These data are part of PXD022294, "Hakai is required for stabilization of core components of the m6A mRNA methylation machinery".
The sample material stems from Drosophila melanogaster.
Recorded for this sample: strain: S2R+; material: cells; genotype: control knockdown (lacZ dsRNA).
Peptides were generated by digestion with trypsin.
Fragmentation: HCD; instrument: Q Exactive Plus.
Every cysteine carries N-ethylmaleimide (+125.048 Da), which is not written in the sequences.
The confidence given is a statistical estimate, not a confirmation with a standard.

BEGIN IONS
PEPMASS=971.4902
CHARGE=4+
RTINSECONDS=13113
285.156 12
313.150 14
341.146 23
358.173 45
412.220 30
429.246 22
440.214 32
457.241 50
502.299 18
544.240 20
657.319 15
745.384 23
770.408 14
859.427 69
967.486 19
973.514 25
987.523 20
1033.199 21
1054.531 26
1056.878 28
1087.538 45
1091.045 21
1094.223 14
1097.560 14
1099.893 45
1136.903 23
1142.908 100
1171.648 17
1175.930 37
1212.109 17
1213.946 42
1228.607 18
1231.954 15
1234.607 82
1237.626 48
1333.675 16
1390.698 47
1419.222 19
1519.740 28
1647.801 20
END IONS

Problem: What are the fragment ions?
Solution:
502.299 → y5
745.384 → y7
859.427 → y8
1087.538 → y10
1234.607 → y11
1333.675 → y12
1390.698 → y13
1519.740 → y14
1647.801 → y15
1091.045 → y19++
1212.109 → y21++
1419.222 → y25++
1033.199 → y27+++
1056.878 → y28+++
1099.893 → y29+++
1142.908 → y30+++
1175.930 → y31+++
1213.946 → y32+++
1237.626 → y33+++
358.173 → b4
457.241 → b5
341.146 → b4-NH3
440.214 → b5-NH3
429.246 → a5
285.156 → internal ANV

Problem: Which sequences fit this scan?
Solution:
1. TAANVEEAFINTAKEIYEKIQEGVFDINNEANGIK (confidence 99%)

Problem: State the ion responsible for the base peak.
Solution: Assignment for m/z 1142.908: y30+++, i.e. the last 30 residues (EEAFINTAKEIYEKIQEGVFDINNEANGIK), charge 3+.

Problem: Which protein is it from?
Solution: Ras-related protein Rab-2 (Rab2, O18333), residues 152 to 186.

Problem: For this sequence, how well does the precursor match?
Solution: The theoretical value, m/z 971.4904, yields a relative error of -0.2 ppm.

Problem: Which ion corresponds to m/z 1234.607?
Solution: m/z 1234.607 = y11; the last 11 residues (FDINNEANGIK), charge 1+.